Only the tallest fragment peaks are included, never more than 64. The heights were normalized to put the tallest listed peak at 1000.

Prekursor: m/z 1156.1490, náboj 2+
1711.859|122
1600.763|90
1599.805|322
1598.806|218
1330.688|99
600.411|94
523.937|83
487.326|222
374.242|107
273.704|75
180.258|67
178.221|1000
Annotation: y12 = 1330.688, y15 = 1598.806, y16 = 1711.859, b4 = 487.326, b5 = 600.411, LIF internal = 374.242, y15 isotope = 1599.805
Top candidate: LLIFIIPGNPGFSAFYVPFAK
Certainty: 0.60

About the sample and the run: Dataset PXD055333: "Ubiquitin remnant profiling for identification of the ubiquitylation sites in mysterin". Sampled organism(s): Homo sapiens. Conditions of this sample: strain: HEK293T; material: cells; genotype: mysterin RING finger and RZ finger mutant (H4014N/H4509A) overexpression; extract: K-ε-GG ubiquitin remnant peptide enrichment. Digested with trypsin. Note that the data were acquired on Orbitrap Fusion Lumos with HCD fragmentation.